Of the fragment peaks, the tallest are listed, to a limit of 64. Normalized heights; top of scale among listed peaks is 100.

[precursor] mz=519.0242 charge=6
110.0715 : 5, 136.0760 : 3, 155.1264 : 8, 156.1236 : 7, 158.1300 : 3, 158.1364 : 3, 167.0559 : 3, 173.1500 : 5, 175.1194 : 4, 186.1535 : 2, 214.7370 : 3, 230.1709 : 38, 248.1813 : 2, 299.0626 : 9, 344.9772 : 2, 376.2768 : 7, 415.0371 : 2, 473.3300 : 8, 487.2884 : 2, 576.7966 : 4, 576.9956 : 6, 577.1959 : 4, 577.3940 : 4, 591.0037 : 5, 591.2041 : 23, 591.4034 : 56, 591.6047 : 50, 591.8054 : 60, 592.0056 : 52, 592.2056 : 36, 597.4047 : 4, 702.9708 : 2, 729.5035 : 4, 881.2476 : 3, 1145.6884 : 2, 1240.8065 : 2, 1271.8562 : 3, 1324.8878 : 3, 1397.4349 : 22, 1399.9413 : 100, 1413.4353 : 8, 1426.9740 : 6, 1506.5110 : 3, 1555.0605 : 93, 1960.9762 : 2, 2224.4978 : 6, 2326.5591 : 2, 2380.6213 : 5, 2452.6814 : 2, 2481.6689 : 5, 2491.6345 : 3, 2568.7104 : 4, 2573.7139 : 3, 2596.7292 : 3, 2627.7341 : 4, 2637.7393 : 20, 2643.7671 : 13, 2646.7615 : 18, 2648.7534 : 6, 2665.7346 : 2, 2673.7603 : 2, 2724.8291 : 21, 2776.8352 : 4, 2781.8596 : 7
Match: [TMT6plex]-AAK[TMT6plex]PK[TMT6plex]AAK[TMT6plex]PK[TMT6plex]AAK[TMT6plex]PK[TMT6plex] (probable)
Elemental formula: C125[13C]28H265N28[15N]7O30
Calculated mass: 3108.1018 Da
Error: -0.1 ppm
Share of listed intensity explained: 20%
Bond coverage: 4 of 14
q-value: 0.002
Taxon: Homo sapiens
Precursor neutral mass: 3108.102 Da
Stretches of unproven order: A1-K3, P4-K8, P9-K13
Peaks accounted for: 230.1709 tag ion, 376.2768 y1, 473.3300 y2, 729.5035 b3, 1426.9740 y7, 1555.0605 prec^2+, 2380.6213 y12

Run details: Organism: Homo sapiens. Recorded for this sample: strain: iPSC line with NKX2-1 GFP and SFTPC tdTomato reporters; material: iPSC-derived alveolar epithelial type 2 cells; genotype: doxycycline-inducible KRAS G12D in AAVS1; extract: whole proteome; tmt mix: doxycycline vs vehicle. Digestion: trypsin. Data acquired on Q Exactive HF-X. Note that fragments of known charge are reported as if singly charged.